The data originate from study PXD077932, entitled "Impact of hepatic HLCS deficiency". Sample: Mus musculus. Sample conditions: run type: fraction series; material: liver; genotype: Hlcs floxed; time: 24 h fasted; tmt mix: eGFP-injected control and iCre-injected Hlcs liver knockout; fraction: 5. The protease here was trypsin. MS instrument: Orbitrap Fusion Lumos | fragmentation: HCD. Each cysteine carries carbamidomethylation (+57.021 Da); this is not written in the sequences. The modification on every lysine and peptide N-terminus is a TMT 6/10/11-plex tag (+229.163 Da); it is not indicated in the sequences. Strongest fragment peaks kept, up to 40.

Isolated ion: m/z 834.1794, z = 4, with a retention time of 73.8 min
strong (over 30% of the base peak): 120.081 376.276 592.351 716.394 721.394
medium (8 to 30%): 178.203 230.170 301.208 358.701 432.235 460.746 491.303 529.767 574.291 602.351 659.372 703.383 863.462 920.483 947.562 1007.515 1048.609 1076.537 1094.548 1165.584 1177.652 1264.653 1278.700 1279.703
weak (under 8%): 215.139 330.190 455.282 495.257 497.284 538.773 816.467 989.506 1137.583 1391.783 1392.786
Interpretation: APGFGGFGSSAVSGGSTAAM[+15.9949]ITETIIETDK, 99%
Chemical formula: C139[13C]8H235N33[15N]2O50S
Error: +1.0 ppm
Share of listed intensity explained: 83%
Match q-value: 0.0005
From protein: Coatomer subunit delta (Arcn1, Q5XJY5)
Species: Mus musculus
Measured neutral mass: 3332.688 Da
Residues whose order the peaks leave open: P2-G3, S13-M20
Labelled peaks: 376.276 = y(1), 491.303 = y(2), 592.351 = y(3), 721.394 = y(4), 947.562 = y(6), 1048.609 = y(7), 1177.652 = y(8), 1278.700 = y(9), 1391.783 = y(10), 301.208 = b(1), 455.282 = b(3), 602.351 = b(4), 659.372 = b(5), 716.394 = b(6), 863.462 = b(7), 920.483 = b(8), 1007.515 = b(9), 1094.548 = b(10), 1165.584 = b(11), 1264.653 = b(12), 703.383 = y(4)-H2O, 816.467 = y(5)-H2O, 989.506 = b(9)-H2O, 1076.537 = b(10)-H2O, 1137.583 = a(11), 215.139 = int(IT), 120.081 = F immonium, 230.170 = cleaved tag, 1279.703 = y(9)+i, 1392.786 = y(10)+i